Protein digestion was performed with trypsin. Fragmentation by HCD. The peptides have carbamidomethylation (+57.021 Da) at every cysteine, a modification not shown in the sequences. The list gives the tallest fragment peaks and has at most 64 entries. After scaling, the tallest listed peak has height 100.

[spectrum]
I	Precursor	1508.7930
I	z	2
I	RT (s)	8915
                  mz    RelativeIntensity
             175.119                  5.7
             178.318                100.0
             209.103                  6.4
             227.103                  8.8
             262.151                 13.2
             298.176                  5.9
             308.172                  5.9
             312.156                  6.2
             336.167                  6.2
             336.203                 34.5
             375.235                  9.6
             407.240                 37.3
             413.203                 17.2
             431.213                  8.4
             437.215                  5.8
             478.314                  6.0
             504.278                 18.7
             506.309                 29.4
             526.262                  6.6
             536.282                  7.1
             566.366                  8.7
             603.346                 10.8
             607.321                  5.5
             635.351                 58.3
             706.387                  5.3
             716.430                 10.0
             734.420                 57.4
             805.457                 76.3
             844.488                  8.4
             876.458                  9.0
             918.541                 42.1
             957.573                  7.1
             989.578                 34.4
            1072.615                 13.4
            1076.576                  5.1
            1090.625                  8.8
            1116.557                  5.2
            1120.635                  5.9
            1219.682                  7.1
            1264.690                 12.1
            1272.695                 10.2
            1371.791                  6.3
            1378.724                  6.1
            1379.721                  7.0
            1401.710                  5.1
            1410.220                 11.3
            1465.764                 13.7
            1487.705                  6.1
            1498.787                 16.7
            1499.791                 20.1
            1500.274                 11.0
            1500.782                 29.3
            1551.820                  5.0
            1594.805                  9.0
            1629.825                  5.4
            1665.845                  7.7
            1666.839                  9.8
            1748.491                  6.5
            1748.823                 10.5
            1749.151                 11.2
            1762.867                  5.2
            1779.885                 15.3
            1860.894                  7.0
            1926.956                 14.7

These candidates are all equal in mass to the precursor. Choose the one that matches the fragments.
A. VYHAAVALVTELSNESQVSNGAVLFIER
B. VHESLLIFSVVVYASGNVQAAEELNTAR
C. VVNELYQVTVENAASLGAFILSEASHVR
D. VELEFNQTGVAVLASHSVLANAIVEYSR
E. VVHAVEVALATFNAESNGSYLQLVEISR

VVHAVEVALATFNAESNGSYLQLVEISR, listed as E.

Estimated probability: 99%
Assignments:
* 175.12 = y1
* 209.10 = int(HA)
* 262.15 = y2
* 308.17 = int(VHA)
* 336.20 = b3
* 375.24 = y3
* 407.24 = b4
* 437.22 = int(HAVE)
* 478.31 = a5
* 504.28 = y4
* 506.31 = b5
* 603.35 = y5
* 635.35 = b6
* 716.43 = y6
* 734.42 = b7
* 805.46 = b8
* 844.49 = y7
* 918.54 = b9
* 957.57 = y8
* 989.58 = b10
* 1072.62 = b11-H2O
* 1090.63 = b11
* 1120.64 = y9
* 1219.68 = b12-H2O
* 1264.69 = y11
* 1378.72 = y12
* 1379.72 = y12 isotope
* 1465.76 = y13
* 1499.79 = precursor-H2O 2+
* 1500.27 = precursor-NH3 2+
* 1500.78 = precursor-NH3 2+ isotope
* 1551.82 = b15
* 1594.81 = y14
* 1665.85 = y15
* 1666.84 = y15 isotope
* 1762.87 = y16-NH3
* 1779.89 = y16
* 1926.96 = y17